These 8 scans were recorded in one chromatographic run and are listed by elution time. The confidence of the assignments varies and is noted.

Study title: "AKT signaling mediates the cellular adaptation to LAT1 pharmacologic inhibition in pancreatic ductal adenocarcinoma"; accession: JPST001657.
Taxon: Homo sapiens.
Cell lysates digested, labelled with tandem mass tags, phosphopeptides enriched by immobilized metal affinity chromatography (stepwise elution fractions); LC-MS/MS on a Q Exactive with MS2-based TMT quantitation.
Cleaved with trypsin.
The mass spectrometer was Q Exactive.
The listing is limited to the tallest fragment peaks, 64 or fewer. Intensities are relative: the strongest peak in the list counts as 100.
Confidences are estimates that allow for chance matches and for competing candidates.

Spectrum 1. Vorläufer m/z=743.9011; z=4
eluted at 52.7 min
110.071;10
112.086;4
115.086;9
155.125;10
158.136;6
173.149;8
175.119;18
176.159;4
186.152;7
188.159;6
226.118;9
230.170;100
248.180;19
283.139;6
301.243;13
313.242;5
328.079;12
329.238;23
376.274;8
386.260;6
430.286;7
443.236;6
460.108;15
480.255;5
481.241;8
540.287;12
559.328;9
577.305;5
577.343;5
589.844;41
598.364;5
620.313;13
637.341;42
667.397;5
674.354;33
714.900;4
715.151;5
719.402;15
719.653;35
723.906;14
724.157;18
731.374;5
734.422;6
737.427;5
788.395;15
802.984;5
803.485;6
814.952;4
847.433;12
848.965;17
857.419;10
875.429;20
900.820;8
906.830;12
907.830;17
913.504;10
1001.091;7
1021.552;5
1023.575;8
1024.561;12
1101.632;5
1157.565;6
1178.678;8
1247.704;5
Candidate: (+229.16)-VTEN(+0.98)GGS(+79.97)PQGIK(+229.16)SPSK(+229.16)PPGPNR (strong, 90%)
Calculated monoisotopic mass: 2971.5737 Da | Mass error: +0.5 ppm | Measured neutral mass: 2971.575 Da
Peaks accounted for:
  230.170 intact tag
  637.341 y6
  589.844 y9++
  719.653 parent-H3PO4++++ M+1
  674.354 b4
  329.238 b1
  175.119 y1
  848.965 b13-H3PO4++
  788.395 b6
  719.402 parent-H3PO4++++
  301.243 a1
  620.313 y6-NH3
  540.287 y5
  857.419 b7-H3PO4
  559.328 b3
  1178.678 y9
  1001.091 y15-NH3++
  430.286 b2
  443.236 y4
  803.485 y11-H2O++ M+1
  283.139 int(PQG)
  1247.704 y10-H2O
  731.374 b5
  802.984 y11-H2O++
  598.364 y13+++
  112.086 imm(R-NH3)

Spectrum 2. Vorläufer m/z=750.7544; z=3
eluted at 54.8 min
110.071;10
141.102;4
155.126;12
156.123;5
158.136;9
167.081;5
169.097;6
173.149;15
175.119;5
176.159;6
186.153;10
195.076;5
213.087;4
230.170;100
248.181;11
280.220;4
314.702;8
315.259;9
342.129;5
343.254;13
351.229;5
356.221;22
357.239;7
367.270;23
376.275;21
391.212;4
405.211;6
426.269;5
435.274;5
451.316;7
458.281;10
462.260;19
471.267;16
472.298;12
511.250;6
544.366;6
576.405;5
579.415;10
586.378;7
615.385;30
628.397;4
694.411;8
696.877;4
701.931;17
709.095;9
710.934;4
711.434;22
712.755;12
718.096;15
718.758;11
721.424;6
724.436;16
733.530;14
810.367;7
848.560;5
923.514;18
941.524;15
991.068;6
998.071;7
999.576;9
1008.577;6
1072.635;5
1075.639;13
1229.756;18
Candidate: (+229.16)-LERT(+79.97)PN(+0.98)GPNIDK(+229.16)K(+229.16) (strong, 90%)
Calculated monoisotopic mass: 2249.2389 Da | Mass error: +1.1 ppm | Measured neutral mass: 2249.241 Da
Peaks accounted for:
  230.170 intact tag
  615.385 y7++
  367.270 y2++
  711.434 b4-H3PO4
  356.221 b4-H3PO4++
  376.275 y1
  462.260 b6-H3PO4++
  1229.756 y7
  923.514 b6-H3PO4
  718.096 parent-H3PO4+++
  733.530 y2
  343.254 b1
  472.298 b2
  315.259 a1
  314.702 b3++
  586.378 int(IDK(+229.16))
  721.424 y9++
  511.250 b6++
  405.211 b4++
  848.560 y3
  628.397 b3

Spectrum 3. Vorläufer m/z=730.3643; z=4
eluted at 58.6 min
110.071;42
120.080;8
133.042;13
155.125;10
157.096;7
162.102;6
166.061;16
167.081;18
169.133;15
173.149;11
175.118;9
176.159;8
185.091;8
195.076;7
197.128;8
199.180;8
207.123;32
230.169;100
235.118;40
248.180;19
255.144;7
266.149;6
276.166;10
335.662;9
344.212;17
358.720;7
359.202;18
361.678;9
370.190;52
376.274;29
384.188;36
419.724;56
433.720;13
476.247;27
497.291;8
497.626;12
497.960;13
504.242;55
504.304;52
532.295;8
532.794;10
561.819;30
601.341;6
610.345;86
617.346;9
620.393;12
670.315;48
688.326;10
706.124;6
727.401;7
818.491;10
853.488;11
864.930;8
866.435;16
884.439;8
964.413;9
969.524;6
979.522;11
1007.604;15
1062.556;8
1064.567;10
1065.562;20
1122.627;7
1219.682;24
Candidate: (+229.16)-NC(+57.02)PS(+79.97)PVLIDC(+57.02)PHPN(+0.98)C(+57.02)NK(+229.16)K(+229.16) (strong, 90%)
Calculated monoisotopic mass: 2917.4258 Da | Mass error: +0.8 ppm | Measured neutral mass: 2917.428 Da
Peaks accounted for:
  230.169 intact tag
  610.345 y6++
  504.242 b2
  504.304 y4++
  670.315 b4-H3PO4
  110.071 imm(H)
  561.819 y5++
  376.274 y1
  476.247 a2
  1219.682 y6
  344.212 b1
  866.435 b6-H3PO4
  1007.604 y4
  133.042 imm(C(cam))
  979.522 b7-H3PO4
  964.413 b6
  864.930 y10++
  727.401 y8++
  1122.627 y5

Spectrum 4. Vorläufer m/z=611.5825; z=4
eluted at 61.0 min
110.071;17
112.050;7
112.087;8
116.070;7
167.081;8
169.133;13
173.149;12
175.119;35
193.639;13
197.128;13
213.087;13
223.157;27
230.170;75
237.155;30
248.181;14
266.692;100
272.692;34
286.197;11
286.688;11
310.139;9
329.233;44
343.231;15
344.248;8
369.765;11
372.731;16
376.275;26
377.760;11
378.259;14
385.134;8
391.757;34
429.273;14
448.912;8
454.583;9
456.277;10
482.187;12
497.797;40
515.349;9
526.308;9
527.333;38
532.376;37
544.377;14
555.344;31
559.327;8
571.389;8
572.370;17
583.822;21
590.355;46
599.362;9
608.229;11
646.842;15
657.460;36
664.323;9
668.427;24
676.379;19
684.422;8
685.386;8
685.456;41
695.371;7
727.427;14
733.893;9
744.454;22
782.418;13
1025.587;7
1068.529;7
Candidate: (+229.16)-RSVLPPDGN(+0.98)GS(+79.97)PVLPDK(+229.16)R (strong, 90%)
Calculated monoisotopic mass: 2442.3038 Da | Mass error: -1.2 ppm | Measured neutral mass: 2442.301 Da
Peaks accounted for:
  266.692 y2++
  230.170 intact tag
  590.355 y9-H3PO4++
  685.456 b4
  497.797 b7++
  527.333 y7++
  532.376 y2
  657.460 a4
  175.119 y1
  391.757 b5++
  555.344 b3-NH3
  237.155 b2++
  668.427 b4-NH3
  744.454 y4
  583.822 b9++
  676.379 y11-H3PO4++
  572.370 b3
  372.731 y4++
  646.842 b11-H3PO4++
  343.231 b4++
  544.377 a3
  727.427 y4-NH3
  429.273 y5++
  782.418 y13-H3PO4++
  193.639 b1++
  197.128 int(PV)
  213.087 int(PD)
  169.133 int(PV-CO)
  482.187 int(PPDGN(+0.98))
  286.688 b3++
  456.277 b2-NH3
  310.139 int(PPD)
  733.893 y12-H3PO4++
  515.349 y2-NH3
  526.308 b8++
  385.134 int(PDGN(+0.98))
  112.087 imm(R-NH3)
  695.371 b12-H3PO4++

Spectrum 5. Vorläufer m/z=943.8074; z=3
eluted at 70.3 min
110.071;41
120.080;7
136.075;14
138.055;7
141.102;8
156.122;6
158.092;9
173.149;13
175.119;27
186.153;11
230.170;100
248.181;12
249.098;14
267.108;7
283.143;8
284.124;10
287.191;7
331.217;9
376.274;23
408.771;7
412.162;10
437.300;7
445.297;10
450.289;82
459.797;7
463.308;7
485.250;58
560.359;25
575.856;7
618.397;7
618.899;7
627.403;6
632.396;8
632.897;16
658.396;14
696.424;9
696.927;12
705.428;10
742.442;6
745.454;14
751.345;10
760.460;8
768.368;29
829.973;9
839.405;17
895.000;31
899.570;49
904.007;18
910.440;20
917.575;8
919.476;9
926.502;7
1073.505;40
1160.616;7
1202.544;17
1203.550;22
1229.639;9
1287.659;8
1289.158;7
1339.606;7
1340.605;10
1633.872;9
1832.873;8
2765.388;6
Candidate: (+229.16)-TQK(+229.16)T(+79.97)PPGLQHEYAAPADYFR as its M+1 isotope (very strong, 98%)
Calculated monoisotopic mass: 2827.4100 Da | Measured neutral mass: 2828.400 Da (M+1 peak)
Peaks accounted for:
  230.170 intact tag
  450.289 b4-H3PO4++
  485.250 y3
  899.570 b4-H3PO4
  110.071 imm(H)
  1073.505 y9
  768.368 y6
  175.119 y1
  1203.550 y10 M+1
  910.440 y8
  1202.544 y10
  839.405 y7
  632.897 b8-H3PO4++ M+1
  249.098 int(HE-H2O)
  136.075 imm(Y)
  696.927 b9-H3PO4++ M+1
  284.124 int(PAD)
  1340.605 y11 M+1
  751.345 y6-NH3
  331.217 b1
  696.424 b9-H3PO4++
  158.092 y1-NH3
  632.396 b8-H3PO4++
  120.080 imm(F)
  267.108 int(HE)
  575.856 b7-H3PO4++
  1339.606 y11
  408.771 b3++

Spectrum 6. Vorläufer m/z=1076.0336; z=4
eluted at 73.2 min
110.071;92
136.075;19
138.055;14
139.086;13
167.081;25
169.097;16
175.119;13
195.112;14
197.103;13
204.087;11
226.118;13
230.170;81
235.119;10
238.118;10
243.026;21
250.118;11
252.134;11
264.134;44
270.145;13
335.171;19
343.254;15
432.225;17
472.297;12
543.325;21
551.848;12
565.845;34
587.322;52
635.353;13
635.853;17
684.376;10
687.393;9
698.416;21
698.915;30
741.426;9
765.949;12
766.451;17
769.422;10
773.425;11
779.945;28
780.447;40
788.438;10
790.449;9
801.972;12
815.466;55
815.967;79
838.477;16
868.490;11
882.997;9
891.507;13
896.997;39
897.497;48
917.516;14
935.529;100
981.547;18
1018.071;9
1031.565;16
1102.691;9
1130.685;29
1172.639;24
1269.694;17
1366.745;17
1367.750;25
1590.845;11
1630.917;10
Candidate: (+229.16)-LEDVSK(+229.16)PPAYAYPATPSSHPTS(+79.97)PPPAS(+79.97)PPPTPGITR as its M+2 isotope (weak, 55%); (+229.16)-LEDVSK(+229.16)PPAYAYPATPSS(+79.97)HPTSPPPAS(+79.97)PPPTPGITR as its M+2 isotope (very weak, 15%); (+229.16)-LEDVSK(+229.16)PPAYAYPATPSSHPT(+79.97)SPPPAS(+79.97)PPPTPGITR as its M+2 isotope (very weak, 10%); (+229.16)-LEDVSK(+229.16)PPAYAYPATPS(+79.97)SHPTSPPPAS(+79.97)PPPTPGITR as its M+2 isotope (very weak, 10%)
Positional isomers that this scan does not fully resolve.
Measured neutral mass: 4300.105 Da (M+2 peak)
Peaks accounted for (top candidate):
  935.529 y9
  110.071 imm(H)
  230.170 intact tag
  815.967 b11++ M+1
  815.466 b11++
  587.322 b3
  897.497 b12++ M+1
  780.447 b10++ M+1
  896.997 b12++
  565.845 b6++
  698.915 b9++ M+1
  1130.685 b6
  779.945 b10++
  1367.750 y14-H3PO4 M+1
  1172.639 y12-H3PO4
  698.416 b9++
  543.325 y5
  136.075 imm(Y)
  635.853 y13-H3PO4++ M+1
  1366.745 y14-H3PO4
  1269.694 y13-H3PO4
  169.097 int(PA)
  838.477 y8
  1031.565 b15++
  343.254 b1
  917.516 y9-H2O
  195.112 int(PP)
  635.353 y13-H3PO4++
  270.145 int(PAT)
  175.119 y1
  472.297 b2
  252.134 int(PAT-H2O)
  773.425 b5
  235.119 int(HP)
  1102.691 a6
  741.426 y7

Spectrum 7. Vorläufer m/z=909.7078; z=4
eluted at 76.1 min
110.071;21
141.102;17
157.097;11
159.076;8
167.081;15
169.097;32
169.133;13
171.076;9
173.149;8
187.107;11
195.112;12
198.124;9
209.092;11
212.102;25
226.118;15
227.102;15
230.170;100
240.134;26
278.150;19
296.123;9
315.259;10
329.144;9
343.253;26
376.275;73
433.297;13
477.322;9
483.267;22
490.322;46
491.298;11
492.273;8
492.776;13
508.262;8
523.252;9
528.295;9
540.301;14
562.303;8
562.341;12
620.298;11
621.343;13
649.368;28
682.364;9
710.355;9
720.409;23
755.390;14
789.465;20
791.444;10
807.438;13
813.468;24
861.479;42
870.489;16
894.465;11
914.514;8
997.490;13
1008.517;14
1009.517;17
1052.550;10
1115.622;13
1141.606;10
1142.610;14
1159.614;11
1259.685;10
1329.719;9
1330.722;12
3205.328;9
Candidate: (+229.16)-IFPPETSASVAAT(+79.97)PPPSTASAPAAVNSSASADK(+229.16) (weak, 50%); (+229.16)-IFPPETSASVAATPPPSTAS(+79.97)APAAVNSSASADK(+229.16) (very weak, 10%); (+229.16)-IFPPETSASVAATPPPS(+79.97)TASAPAAVNSSASADK(+229.16) (very weak, 10%); (+229.16)-IFPPETSASVAATPPPST(+79.97)ASAPAAVNSSASADK(+229.16) (very weak, 5%)
Positional isomers that this scan does not fully resolve.
Measured neutral mass: 3634.802 Da
Peaks accounted for (top candidate):
  230.170 intact tag
  376.275 y1
  490.322 b2
  649.368 y4
  343.253 b1
  240.134 int(APA)
  813.468 b5
  720.409 y5
  1009.517 y8 M+1
  1008.517 y8
  807.438 y6
  1330.722 b11 M+1
  562.341 y3
  894.465 y7
  1159.614 b9
  491.298 y2
  315.259 a1
  1141.606 b9-H2O
  1329.719 b11
  914.514 b6

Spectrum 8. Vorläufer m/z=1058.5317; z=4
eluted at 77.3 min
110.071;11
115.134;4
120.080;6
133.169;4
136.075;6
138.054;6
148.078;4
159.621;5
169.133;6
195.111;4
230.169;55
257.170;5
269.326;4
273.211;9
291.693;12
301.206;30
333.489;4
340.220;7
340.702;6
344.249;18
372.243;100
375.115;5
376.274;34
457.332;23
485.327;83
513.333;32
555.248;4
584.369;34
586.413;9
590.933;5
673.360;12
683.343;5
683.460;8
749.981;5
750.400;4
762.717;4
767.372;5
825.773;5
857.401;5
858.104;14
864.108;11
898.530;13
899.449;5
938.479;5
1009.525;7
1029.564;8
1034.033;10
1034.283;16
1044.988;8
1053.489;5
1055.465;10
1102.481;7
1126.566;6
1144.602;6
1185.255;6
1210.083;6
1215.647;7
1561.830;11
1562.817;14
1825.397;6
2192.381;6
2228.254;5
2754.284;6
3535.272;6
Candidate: (+229.16)-AAIPPPVYEEQDRPRS(+79.97)PTGPSNSFLANMGGTVAHK(+229.16) as its M+1 isotope (weak, 45%); (+229.16)-AAIPPPVY(+79.97)EEQDRPRSPTGPSNSFLAN(+0.98)MGGTVAHK(+229.16) (very weak, 20%); (+229.16)-AAIPPPVY(+79.97)EEQDRPRSPTGPSNSFLANMGGTVAHK(+229.16) as its M+1 isotope (very weak, 5%); (+229.16)-AAIPPPVYEEQDRPRSPTGPS(+79.97)NSFLANMGGTVAHK(+229.16) as its M+1 isotope (very weak, 5%)
Measured neutral mass: 4230.098 Da (M+1 peak)
Peaks accounted for (top candidate):
  372.243 b2
  485.327 b3
  230.169 intact tag
  584.369 y3
  376.274 y1
  513.333 y2
  301.206 b1
  457.332 a3
  344.249 a2
  898.530 y7
  1561.830 y13
  110.071 imm(H)
  273.211 a1
  1029.564 y8
  1009.525 y18++
  136.075 imm(Y)
  120.080 imm(F)
  257.170 y2++
  195.111 int(PP)